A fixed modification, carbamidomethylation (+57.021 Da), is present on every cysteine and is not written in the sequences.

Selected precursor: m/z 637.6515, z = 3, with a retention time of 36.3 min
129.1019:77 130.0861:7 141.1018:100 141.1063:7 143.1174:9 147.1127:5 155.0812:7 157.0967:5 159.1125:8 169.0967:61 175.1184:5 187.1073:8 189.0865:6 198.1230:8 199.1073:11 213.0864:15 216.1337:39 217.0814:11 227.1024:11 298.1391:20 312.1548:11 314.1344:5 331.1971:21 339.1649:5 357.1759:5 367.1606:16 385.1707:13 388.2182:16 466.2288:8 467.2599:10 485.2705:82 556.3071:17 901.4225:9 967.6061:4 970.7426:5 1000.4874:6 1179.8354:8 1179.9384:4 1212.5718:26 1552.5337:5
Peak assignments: y1 +K at 147.1127, y3 +PS at 331.1971, y4 +G at 388.2182, y5 +P at 485.2705, y6 +A at 556.3071, y9 +SEE at 901.4225, y10 +V at 1000.4874, y12 +PD at 1212.5718, b2 +(+26.02)-AA at 169.0967, b3 +E at 298.1391, b4 +S at 385.1707, y1-H2O at 129.1019, y1-NH3 at 130.0861, y2-H2O at 216.1337, y3-H2O(2+) at 157.0967, y5-H2O at 467.2599, b4-H2O at 367.1606, b5-H2O at 466.2288, a2 at 141.1018, a4 at 357.1759, int. PG at 155.0812, int. SV-CO at 159.1125, int. SV at 187.1073, int. ES-CO at 189.0865, int. PD at 213.0864, int. ES at 217.0814, int. PDV at 312.1548, int. PGPS at 339.1649
Proposed sequence: (+26.02)-AAESVSKPDVSEEAPGPSK
Confidence in the match: 0.90
Monoisotopic mass: 1909.9269 Da
Mass error: +3.0 ppm
Bond coverage: 11 of 18
Protein match: Replication termination factor 2 (RTF2, Q9BY42)
Species: Homo sapiens
Neutral mass: 1909.933 Da
Order not shown by the fragments: A1-A2, V5-K7, P8-D9, S11-E13, P17-S18

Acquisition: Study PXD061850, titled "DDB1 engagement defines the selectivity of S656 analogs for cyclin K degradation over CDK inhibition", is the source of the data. Sample species: Homo sapiens. Conditions of this sample: strain: OCI-AML5; material: cells. The digest was prepared with trypsin. Spectra from Q Exactive HF, fragmentation method HCD.